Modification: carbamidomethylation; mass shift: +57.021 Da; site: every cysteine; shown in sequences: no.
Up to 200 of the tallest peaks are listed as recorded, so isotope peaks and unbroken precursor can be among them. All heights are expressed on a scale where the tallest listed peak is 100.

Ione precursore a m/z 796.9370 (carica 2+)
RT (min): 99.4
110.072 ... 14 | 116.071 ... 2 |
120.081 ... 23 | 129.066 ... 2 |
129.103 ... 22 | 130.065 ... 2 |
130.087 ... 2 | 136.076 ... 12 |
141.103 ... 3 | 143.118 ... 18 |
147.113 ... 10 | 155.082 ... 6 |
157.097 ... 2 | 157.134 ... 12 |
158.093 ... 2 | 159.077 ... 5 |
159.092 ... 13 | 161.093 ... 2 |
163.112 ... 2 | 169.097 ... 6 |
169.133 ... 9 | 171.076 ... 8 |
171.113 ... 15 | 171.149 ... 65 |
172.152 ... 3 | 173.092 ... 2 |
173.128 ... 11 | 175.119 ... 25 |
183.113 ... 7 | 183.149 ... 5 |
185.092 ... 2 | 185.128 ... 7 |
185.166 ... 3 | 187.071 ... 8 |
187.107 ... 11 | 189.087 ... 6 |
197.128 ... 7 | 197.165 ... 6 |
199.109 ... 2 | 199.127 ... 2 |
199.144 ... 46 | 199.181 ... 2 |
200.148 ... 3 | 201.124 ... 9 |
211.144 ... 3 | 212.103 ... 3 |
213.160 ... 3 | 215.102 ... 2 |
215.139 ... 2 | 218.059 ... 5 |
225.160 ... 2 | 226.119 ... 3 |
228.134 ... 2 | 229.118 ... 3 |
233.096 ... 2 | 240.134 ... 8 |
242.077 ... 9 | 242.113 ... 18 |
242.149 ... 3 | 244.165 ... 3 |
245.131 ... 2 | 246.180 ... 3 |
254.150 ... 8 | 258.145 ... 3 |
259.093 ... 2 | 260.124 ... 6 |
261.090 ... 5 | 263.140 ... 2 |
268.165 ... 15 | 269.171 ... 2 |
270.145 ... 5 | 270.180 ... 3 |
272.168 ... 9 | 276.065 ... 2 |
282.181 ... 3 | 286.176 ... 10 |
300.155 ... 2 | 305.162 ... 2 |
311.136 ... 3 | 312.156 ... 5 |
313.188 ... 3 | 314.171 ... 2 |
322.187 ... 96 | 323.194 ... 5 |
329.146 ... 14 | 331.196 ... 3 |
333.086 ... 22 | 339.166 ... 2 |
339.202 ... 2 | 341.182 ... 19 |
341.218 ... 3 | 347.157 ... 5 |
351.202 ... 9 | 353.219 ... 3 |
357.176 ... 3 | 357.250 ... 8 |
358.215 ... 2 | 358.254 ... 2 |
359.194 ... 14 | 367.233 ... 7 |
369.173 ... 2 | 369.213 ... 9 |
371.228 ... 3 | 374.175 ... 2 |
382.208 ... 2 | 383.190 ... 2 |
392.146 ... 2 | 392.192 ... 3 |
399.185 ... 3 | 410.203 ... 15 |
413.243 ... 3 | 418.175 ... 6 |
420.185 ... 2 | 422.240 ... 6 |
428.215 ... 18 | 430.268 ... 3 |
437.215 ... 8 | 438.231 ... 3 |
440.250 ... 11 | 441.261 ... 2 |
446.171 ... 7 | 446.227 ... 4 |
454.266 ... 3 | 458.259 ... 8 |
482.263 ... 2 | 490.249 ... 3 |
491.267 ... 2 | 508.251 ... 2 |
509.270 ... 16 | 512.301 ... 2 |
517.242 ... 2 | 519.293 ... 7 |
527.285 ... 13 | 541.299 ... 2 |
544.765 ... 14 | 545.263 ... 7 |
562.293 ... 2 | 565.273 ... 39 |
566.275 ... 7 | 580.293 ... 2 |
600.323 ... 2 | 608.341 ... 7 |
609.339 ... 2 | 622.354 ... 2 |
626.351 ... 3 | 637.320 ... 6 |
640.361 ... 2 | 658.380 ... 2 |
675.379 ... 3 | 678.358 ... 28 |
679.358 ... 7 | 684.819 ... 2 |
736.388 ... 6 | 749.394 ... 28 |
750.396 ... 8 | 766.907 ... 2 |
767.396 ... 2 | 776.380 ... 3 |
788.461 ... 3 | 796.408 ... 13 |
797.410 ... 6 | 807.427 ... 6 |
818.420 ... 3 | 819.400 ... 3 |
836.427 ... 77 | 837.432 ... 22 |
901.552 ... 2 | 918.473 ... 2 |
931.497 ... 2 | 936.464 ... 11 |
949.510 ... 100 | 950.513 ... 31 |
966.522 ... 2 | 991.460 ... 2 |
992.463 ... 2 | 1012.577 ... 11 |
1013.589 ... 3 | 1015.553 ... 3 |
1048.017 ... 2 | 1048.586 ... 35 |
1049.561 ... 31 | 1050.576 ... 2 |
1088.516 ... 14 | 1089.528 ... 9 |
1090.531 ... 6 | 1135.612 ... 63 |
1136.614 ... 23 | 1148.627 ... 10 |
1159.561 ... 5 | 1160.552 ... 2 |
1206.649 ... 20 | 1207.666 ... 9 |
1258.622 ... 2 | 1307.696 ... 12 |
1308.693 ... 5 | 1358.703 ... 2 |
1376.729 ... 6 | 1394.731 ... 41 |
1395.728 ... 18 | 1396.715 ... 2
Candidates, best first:
1) VVSTASVLSALGADFR (99%)
Modified residues: none; Precursor mass error: +1.6 ppm; Bond coverage: 14 of 15; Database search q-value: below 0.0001; Neutral mass: 1591.859 Da; Stretches of unproven order: none
Peak assignments:
ion	m/z
F immonium	120.081
int. GA	129.066
int. LG-28	143.118
int. TA-18	155.082
int. AL-28	157.134
y1-17	158.093
int. AS	159.077
int. ST-28	161.093
int. VS-18	169.097
int. ST-18	171.076
int. LG	171.113
a2	171.149
a2+i	172.152
int. TA	173.092
int. LS-28	173.128
y1	175.119
int. LS-18	183.113
int. AL	185.128
int. VL-28	185.166
int. AD	187.071
int. VS	187.107
int. ST	189.087
b2	199.144
b2+i	200.148
int. LS	201.124
int. VL	213.160
int. ASV-18	240.134
int. STA-18	242.113
int. ALG	242.149
int. ASV	258.145
int. STA	260.124
b3-18	268.165
b3-18+i	269.171
b3	286.176
y2-17	305.162
int. ALGA	313.188
y2	322.187
y2+i	323.194
int. STAS	347.157
int. LGAD	357.176
int. VSTA	359.194
b4-18	369.213
int. ASVL	371.228
y8-17^2	410.203
y3-17	420.185
a5	430.268
y3	437.215
b5-18	440.250
b5	458.259
y4	508.251
b6-18	527.285
y5	565.273
y5+i	566.275
b7-18	626.351
y6	678.358
y6+i	679.358
y7	749.394
y7+i	750.396
y8-18	818.420
y8-17	819.400
y8	836.427
y8+i	837.432
y9-18	931.497
y9	949.510
y9+i	950.513
y10	1048.586
y11	1135.612
y11+i	1136.614
y12	1206.649
y13	1307.696
y13+i	1308.693
y14-18	1376.729
y14	1394.731
y14+i	1395.728
Further peaks fit a co-eluting peptide: GCDLVIEAVFEDVK/2 at m/z 797.40, with y1 147.113, b2 218.059, y2 246.180, b3 333.086, b4 446.171, y4 490.249, y5 637.320, y6 736.388, y7 807.427, y8 936.464, y10 1148.627

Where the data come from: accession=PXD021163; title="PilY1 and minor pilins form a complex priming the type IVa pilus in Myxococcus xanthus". Source species: Myxococcus xanthus DK 1622. Recorded for this sample: strain: DK1622 derivative. The proteins were cleaved with trypsin. Spectra from Q Exactive.